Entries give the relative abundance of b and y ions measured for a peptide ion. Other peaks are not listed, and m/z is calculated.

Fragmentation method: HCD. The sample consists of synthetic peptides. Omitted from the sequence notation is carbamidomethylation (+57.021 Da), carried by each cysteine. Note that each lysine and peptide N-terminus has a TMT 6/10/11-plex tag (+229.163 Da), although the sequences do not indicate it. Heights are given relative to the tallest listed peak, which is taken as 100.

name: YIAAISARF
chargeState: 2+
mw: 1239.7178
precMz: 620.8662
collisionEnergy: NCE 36
m/e|Int.|Ion
166.086|4|y1+
322.187|3|y2+
393.234|54|b1+
424.753|4|y8++
480.257|5|y4+
506.318|26|b2+
538.327|22|b8++
577.355|45|b3+
593.341|7|y5+
648.392|100|b4+
664.378|15|y6+
735.415|36|y7+
761.476|37|b5+
848.499|66|y8+
919.545|8|b7+

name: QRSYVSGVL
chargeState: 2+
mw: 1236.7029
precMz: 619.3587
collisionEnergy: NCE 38
m/e|Int.|Ion
132.102|18|y1+
231.170|12|y2+
358.229|5|b1+
382.716|14|b4++
432.250|13|b5++
475.766|25|b6++
504.277|100|b7++
514.330|3|b2+
553.811|41|b8++
601.362|2|b3+
764.425|4|b4+
863.494|5|b5+
880.489|1|y8+
950.526|4|b6+
1007.547|22|b7+
1106.616|3|b8+

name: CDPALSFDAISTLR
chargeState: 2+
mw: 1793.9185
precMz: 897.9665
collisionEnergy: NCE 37
m/e|Int.|Ion
175.119|44|y1+
288.203|19|y2+
389.251|4|y3+
390.201|20|b1+
476.283|5|y4+
505.228|100|b2+
589.367|2|y5+
602.281|3|b3+
660.404|51|y6+
673.318|18|b4+
775.431|5|y7+
786.402|18|b5+
873.434|9|b6+
922.499|6|y8+
1009.531|12|y9+
1122.615|6|y10+
1135.529|18|b8+
1206.566|11|b9+
1290.705|84|y12+
1319.650|3|b10+
1405.732|5|y13+
1507.730|2|b12+
1620.814|6|b13+

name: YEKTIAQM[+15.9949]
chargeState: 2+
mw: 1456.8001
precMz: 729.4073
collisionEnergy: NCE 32
m/e|Int.|Ion
166.053|10|y1+
294.112|3|y2+
365.149|2|y3+
393.234|9|b1+
468.773|4|y6++
490.794|37|b4++
522.276|15|b2+
547.337|68|b5++
582.855|78|b6++
646.884|100|b7++
879.534|7|b3+
936.539|12|y6+
980.582|13|b4+
1093.666|16|b5+
1164.703|23|b6+
1292.761|6|b7+

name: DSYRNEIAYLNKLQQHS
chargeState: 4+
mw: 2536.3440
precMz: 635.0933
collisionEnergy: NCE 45
m/e|Int.|Ion
106.050|3|y1+
243.109|57|y2+
345.197|37|b1+
376.200|22|b4++
432.229|22|b2+
433.222|17|b5++
497.743|76|b6++
554.285|34|b7++
589.804|100|b8++
595.292|16|b3+
612.310|11|y5+
642.688|57|b12+++
671.335|67|b9++
680.383|15|y9++
723.069|11|b14+++
727.878|23|b10++
784.899|23|b11++
994.479|5|b6+
1107.563|3|b7+
1178.600|7|b8+
1341.664|3|b9+
1568.791|4|b11+

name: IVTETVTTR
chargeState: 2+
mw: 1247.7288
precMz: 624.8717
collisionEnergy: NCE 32
m/e|Int.|Ion
175.119|70|y1+
276.167|8|y2+
343.254|73|b1+
377.214|8|y3+
442.323|27|b2+
543.370|7|b3+
577.330|39|y5+
672.413|35|b4+
706.373|8|y6+
773.461|49|b5+
807.421|38|y7+
872.529|39|b6+
906.489|100|y8+
973.577|19|b7+

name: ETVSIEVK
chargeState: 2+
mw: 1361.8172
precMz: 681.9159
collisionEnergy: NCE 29
m/e|Int.|Ion
359.213|72|b1+
376.276|69|y1+
460.260|34|b2+
475.344|95|y2+
559.329|62|b3+
604.387|63|y3+
646.361|55|b4+
759.445|27|b5+
804.503|83|y5+
888.488|92|b6+
903.571|28|y6+
987.556|34|b7+
1004.619|100|y7+

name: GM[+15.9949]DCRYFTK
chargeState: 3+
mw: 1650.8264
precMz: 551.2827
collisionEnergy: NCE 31
m/e|Int.|Ion
376.276|3|y1+
433.197|3|b5++
477.323|5|y2+
549.254|23|b3+
552.297|100|y6++
609.811|2|y7++
624.392|5|y3+
787.455|5|y4+

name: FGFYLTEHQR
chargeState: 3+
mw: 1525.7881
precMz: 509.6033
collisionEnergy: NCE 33
m/e|Int.|Ion
175.119|13|y1+
220.622|20|y3++
285.143|4|y4++
303.178|19|y2+
335.667|24|y5++
377.239|4|b1+
392.209|12|y6++
434.260|24|b2+
440.236|46|y3+
473.741|3|y7++
569.279|38|y4+
581.328|100|b3+
612.816|1|b8++
670.327|83|y5+
676.845|1|b9++
744.392|73|b4+
783.411|20|y6+
857.476|12|b5+
946.474|2|y7+
958.524|2|b6+
1087.566|2|b7+

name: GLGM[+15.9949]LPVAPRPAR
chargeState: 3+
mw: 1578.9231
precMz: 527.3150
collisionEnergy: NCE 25
m/e|Int.|Ion
175.119|60|y1+
298.685|15|y5++
334.204|10|y6++
343.209|18|y3+
400.276|11|b2+
432.264|36|y8++
590.835|10|y11++
596.363|15|y5+
604.333|57|b4+
619.368|19|b10++
667.400|10|y6+
703.413|100|b12++
717.417|88|b5+
766.468|7|y7+
863.521|13|y8+

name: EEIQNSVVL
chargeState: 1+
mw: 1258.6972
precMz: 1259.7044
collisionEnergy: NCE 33
m/e|Int.|Ion
359.213|30|b1+
488.255|100|b2+
601.339|72|b3+
729.398|71|b4+
772.456|1|y7+
843.441|58|b5+
930.473|97|b6+
1029.541|73|b7+
1128.610|49|b8+